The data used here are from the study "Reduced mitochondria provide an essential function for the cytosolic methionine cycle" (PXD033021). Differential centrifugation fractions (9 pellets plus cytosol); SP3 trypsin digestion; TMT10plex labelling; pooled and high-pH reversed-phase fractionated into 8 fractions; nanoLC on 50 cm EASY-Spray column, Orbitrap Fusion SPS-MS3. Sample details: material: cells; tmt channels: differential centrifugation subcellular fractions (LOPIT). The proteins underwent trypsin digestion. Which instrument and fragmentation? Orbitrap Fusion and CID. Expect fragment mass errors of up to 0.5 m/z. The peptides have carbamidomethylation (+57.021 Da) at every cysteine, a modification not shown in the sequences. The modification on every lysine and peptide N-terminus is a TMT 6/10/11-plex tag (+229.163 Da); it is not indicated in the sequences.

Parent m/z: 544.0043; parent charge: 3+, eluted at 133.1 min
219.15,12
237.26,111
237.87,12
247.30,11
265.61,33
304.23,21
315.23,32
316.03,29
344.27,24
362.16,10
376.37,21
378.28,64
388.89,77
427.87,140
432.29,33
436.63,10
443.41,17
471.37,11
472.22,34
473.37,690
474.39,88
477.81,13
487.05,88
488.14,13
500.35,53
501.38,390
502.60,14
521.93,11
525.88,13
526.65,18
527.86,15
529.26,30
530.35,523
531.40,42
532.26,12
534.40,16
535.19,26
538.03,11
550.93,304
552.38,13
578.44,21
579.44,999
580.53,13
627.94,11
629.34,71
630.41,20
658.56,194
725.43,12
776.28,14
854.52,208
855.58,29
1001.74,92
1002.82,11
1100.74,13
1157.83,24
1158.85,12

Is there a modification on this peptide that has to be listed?
No modification to report.

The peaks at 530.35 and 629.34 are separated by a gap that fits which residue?
With a residue mass of 99.07, valine (V) matches the gap of 98.99.

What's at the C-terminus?
Lysine, i.e. K.

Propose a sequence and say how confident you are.
SDLLPVFVGPK, 0.99

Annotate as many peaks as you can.
579.44 b9++
473.37 y2
530.35 y3
501.38 b7++
550.93 b8++
854.52 b6
658.56 b4
427.87 b6++
237.26 y2++
1001.74 b7
487.05 y7++
474.39 y2 M+1
388.89 y5++
629.34 y4
378.28 b5++
531.40 y3 M+1
265.61 y3++
432.29 b2
315.23 y4++
855.58 b6 M+1
1157.83 b9
376.37 y1
1100.74 b8
1158.85 b9 M+1
1002.82 b7 M+1

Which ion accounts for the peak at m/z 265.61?
Ion: y3++. m/z: 265.61. Corresponds to the last 3 residues (GPK), charge 2+.

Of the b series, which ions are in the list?
b2, b4, b5, b6, b7, b8 and b9.